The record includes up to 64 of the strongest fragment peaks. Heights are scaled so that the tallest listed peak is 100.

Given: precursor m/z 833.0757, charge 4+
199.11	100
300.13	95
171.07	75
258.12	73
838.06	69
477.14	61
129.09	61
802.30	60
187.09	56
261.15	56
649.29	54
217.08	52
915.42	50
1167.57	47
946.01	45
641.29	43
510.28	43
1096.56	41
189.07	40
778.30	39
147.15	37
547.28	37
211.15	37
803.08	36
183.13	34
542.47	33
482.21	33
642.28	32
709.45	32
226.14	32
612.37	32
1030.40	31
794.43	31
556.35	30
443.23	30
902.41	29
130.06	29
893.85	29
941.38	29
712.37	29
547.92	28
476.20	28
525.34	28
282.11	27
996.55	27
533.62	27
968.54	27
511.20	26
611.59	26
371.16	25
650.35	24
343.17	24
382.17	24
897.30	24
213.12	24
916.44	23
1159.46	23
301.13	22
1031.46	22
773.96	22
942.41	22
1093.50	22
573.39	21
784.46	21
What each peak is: y(1) +K (147.15); y(2) +N (261.15); y(4) +SE (477.14); y(6) +GD (649.29); y(7) +E (778.30); y(8) +H (915.42); y(9) +D (1030.40); y(10) +E (1159.46); y(12)(2+) +EE (709.45); y(13)(2+) +E (773.96); y(14)(2+) +G (802.30); y(15)(2+) +A (838.06); y(16)(2+) +E (902.41); y(17)(2+) +S (946.01); y(18)(2+) +T (996.55); b(2) +TP (199.11); b(3) +T (300.13); b(5) +PL (510.28); b(6) +M (641.29); b(7) +A (712.37); b(9) +ND (941.38); y(1)-H2O (129.09); b(3)-H2O (282.11); a(2) (171.07); y(24)(3+) or y(8)-H2O (897.30); y(6) M+1 (650.35); y(8) M+1 (916.44); b(9) M+1 (942.41); y(9) M+1 (1031.46)
Interpretation: TPTPLMANDS[+79.9663]TETSEAGEEEEDHEGDSENK (60%); else TPTPLMANDST[+79.9663]ETSEAGEEEEDHEGDSENK (35%); else TPTPLMANDSTET[+79.9663]SEAGEEEEDHEGDSENK (5%)
Source protein: Synaptic vesicle membrane protein VAT-1 homolog-like (Vat1l, Q80TB8); Protein positions: 381-410; Species: Mus musculus; Measured neutral mass: 3328.274 Da

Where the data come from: The sample under study is from Mus musculus. Acquisition instrument: Orbitrap Fusion Lumos. Fragment masses are of low resolution, good to about 0.5 m/z.